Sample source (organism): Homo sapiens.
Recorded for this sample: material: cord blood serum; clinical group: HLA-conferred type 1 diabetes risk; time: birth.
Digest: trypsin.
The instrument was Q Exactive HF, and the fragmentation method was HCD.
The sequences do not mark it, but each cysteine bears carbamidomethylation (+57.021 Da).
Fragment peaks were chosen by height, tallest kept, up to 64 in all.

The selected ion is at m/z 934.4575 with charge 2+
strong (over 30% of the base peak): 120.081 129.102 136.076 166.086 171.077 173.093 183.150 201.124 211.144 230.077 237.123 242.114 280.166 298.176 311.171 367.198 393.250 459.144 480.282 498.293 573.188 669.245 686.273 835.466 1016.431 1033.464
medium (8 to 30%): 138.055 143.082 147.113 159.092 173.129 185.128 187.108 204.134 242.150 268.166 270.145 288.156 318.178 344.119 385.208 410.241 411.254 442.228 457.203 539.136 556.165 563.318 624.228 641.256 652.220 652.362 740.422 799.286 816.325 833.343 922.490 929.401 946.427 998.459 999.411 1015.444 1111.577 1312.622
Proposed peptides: {"NDNDNIFLSPLSISTAF": 0.99}
PTMs: none | Elemental formula: C83H126N20O29 | Calculated monoisotopic mass: 1866.9000 Da | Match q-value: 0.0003 | Protein match: Antithrombin-III (SERPINC1, P01008) | Residues: 103-119 | Organism: Homo sapiens | Neutral mass: 1866.900 Da | Order not fixed by the main ion series: N1-D2, P10-T15
Peak labels:
120.08 immonium F
166.09 y1
230.08 b2
237.12 y2
270.15 internal SIS-H2O
280.17 internal LSP-H2O
288.16 internal SIS
298.18 internal LSP
344.12 b3
385.21 internal SPLS
457.20 internal NDNI
459.14 b4
498.29 internal PLSIS
556.17 b5-NH3
573.19 b5
669.25 b6-NH3
686.27 b6
816.33 b7-NH3
833.34 b7
835.47 y8
922.49 y9
929.40 b8-NH3
946.43 b8
1015.44 b9-H2O
1016.43 b9-NH3
1033.46 b9
1312.62 b12-H2O